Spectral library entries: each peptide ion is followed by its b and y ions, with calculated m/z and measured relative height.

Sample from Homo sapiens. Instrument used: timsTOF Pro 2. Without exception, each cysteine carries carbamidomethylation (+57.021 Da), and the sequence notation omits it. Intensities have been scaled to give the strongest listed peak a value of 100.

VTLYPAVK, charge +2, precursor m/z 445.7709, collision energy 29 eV
246.18 39 y2
314.21 37 b3
317.22 22 y3
414.27 100 y4
577.33 48 y5
645.36 7 b6
690.42 46 y6
791.47 27 y7

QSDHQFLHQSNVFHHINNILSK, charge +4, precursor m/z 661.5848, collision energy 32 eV
234.14 64 y2
347.23 84 y3
372.16 38 b6^2
469.77 76 y8^2
497.23 71 b8^2
538.30 100 y9^2
561.26 34 b9^2
604.78 63 b10^2
611.84 76 y10^2
661.37 60 y11^2
688.40 48 y6
711.33 52 b12^2
743.31 38 b6
761.91 56 y13^2
784.87 25 b13^2
801.48 74 y7
825.94 62 y14^2
853.40 63 b14^2
856.39 27 b7
894.47 24 y15^2
938.54 29 y8
993.45 31 b8

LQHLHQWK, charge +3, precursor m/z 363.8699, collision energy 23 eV
242.15 100 b2
333.19 36 y2
356.20 82 y5^2
379.21 47 b3
424.73 87 y6^2
461.25 29 y3
472.25 47 b7^2
598.31 34 y4
711.39 14 y5

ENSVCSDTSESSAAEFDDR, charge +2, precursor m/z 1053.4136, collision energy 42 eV
290.15 93 y2
331.12 67 b3
405.17 68 y3
430.19 70 b4
552.24 80 y4
590.22 20 b5
681.28 78 y5
752.32 100 y6
792.28 40 b7
823.36 18 y7
893.33 37 b8
910.39 72 y8
980.36 47 b9
997.42 43 y9
1109.41 17 b10
1126.46 40 y10
1213.50 33 y11
1516.60 62 y14
1676.63 18 y15

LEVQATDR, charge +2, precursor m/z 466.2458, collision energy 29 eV
243.13 18 b2
290.15 5 y2
342.20 9 b3
391.19 12 y3
462.23 46 y4
470.26 10 b4
541.30 9 b5
590.29 100 y5
689.36 47 y6
818.40 22 y7

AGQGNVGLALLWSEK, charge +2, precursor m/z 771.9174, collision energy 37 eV
257.12 28 b3
314.15 69 b4
363.19 100 y3
428.19 69 b5
527.26 55 b6
549.27 55 y4
584.28 49 b7
662.35 55 y5
697.36 38 b8
768.40 20 b9
775.43 11 y6
846.47 46 y7
881.48 24 b10
959.56 46 y8
1016.58 40 y9
1115.65 11 y10
1229.69 10 y11
1286.71 13 y12

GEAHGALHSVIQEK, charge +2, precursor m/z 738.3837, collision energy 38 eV
276.16 100 y2
395.17 42 b4
517.30 82 y4
636.31 42 b7
703.40 60 y6
773.37 49 b8
840.46 22 y7
1024.58 18 y9

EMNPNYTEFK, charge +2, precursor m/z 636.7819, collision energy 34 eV
261.09 56 b2
294.18 64 y2
524.27 16 y4
586.23 17 b5
801.38 39 y6
898.43 100 y7
1012.47 17 y8

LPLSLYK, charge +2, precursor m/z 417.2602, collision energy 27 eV
310.18 11 y2
411.26 36 b4
423.26 19 y3
510.29 100 y4
623.38 49 y5
720.43 17 y6

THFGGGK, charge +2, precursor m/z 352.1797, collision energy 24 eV
204.13 3 y2
239.11 29 b2
261.16 21 y3
318.18 57 y4
386.18 11 b3
443.20 3 b4
465.25 100 y5
500.23 4 b5
557.25 7 b6
602.30 15 y6